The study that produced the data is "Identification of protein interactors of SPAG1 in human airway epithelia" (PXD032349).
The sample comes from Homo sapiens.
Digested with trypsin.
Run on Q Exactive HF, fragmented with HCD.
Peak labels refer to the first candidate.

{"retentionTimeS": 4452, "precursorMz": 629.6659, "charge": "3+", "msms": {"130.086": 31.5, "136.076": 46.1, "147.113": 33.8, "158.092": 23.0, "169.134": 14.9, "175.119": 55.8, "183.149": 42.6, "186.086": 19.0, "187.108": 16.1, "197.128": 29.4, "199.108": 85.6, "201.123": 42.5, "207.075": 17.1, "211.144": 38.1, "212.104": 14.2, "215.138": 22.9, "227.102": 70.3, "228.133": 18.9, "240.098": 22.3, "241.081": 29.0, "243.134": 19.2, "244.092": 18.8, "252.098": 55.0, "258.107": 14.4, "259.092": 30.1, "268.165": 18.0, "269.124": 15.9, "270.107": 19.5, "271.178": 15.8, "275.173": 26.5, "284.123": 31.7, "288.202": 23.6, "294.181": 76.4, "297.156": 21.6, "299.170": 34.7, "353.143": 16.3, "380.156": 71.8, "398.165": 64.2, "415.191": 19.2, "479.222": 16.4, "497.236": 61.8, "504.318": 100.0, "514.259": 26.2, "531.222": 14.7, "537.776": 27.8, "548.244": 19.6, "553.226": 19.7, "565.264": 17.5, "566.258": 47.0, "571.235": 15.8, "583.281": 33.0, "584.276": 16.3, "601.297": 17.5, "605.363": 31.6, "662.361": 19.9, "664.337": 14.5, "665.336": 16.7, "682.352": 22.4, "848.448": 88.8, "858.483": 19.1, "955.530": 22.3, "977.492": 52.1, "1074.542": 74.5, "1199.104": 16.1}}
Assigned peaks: 147.113 is y(1) +K; 294.181 is y(2) +F; 504.318 is y(4) +PL; 605.363 is y(5) +T; 848.448 is y(8) +GGE; 977.492 is y(9) +E; 1074.542 is y(10) +P; 537.776 is y(10)^2+; 186.086 is b(1) +[Carbamidomethyl]-Q; 415.191 is b(3) +TQ; 514.259 is b(4) +V; 601.297 is b(5) +S; 130.086 is y(1)-NH3; 269.124 is b(2)-H2O; 270.107 is b(2)-NH3; 398.165 is b(3)-NH3; 497.236 is b(4)-NH3; 583.281 is b(5)-H2O; 682.352 is b(6)-H2O; 158.092 is a(1); 183.149 is int. LP-CO; 187.108 is int. VS; 199.108 is int. TP; 211.144 is int. LP; 227.102 is int. PE; 228.133 is int. QV; 244.092 is int. EGG; 284.123 is int. PEG; 571.235 is int. PEGGET
Call: [Carbamidomethyl]-QTQVSVLPEGGETPLFK
Estimated probability: 75%
Precursor neutral mass: 1885.976 Da